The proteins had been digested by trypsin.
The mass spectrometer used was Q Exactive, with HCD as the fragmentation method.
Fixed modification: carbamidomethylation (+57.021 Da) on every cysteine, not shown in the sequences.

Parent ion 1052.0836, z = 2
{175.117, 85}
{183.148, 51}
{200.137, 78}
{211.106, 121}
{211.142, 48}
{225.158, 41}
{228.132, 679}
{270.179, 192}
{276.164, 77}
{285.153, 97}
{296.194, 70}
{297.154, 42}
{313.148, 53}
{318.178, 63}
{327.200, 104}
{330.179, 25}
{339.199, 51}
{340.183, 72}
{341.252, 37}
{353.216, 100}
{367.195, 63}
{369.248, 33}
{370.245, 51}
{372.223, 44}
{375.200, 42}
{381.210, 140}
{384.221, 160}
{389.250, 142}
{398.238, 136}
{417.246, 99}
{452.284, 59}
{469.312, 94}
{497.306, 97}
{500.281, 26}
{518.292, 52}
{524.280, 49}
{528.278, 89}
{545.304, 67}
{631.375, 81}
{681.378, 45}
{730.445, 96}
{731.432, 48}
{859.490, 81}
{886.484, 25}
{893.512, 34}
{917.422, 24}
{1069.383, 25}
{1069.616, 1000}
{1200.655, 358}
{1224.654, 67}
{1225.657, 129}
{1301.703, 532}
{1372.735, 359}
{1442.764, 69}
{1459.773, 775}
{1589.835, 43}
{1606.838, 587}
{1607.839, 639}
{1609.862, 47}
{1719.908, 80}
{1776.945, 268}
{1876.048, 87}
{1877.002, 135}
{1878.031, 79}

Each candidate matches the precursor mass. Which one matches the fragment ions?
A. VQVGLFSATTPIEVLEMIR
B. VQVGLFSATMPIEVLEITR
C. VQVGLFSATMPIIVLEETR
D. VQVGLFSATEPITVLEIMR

The answer is B, VQVGLFSATMPIEVLEITR. Matches among the b and y ions: 14 for A, 19 for B, 16 for C and 14 for D.

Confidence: almost certain
What each peak is: {"y1": 175.117, "internal PI-CO": 183.148, "a2": 200.137, "b2-NH3": 211.106, "internal PI": 211.142, "b2": 228.132, "internal VGL": 270.179, "y2": 276.164, "internal QVG": 285.153, "internal GLF": 318.178, "b3": 327.200, "internal PIE": 340.183, "b4-NH3": 367.195, "y3-NH3": 372.223, "b4": 384.221, "y3": 389.250, "internal QVGL": 398.238, "internal VGLF": 417.246, "a5": 469.312, "b5": 497.306, "y4-H2O": 500.281, "y4": 518.292, "y5": 631.375, "internal PIEVLE": 681.378, "y6": 730.445, "y7": 859.490, "y9": 1069.616, "y10": 1200.655, "y11": 1301.703, "y12": 1372.735, "y13-NH3": 1442.764, "y13": 1459.773, "y14-NH3": 1589.835, "y14": 1606.838, "y14 13C": 1607.839, "y15": 1719.908, "y16": 1776.945}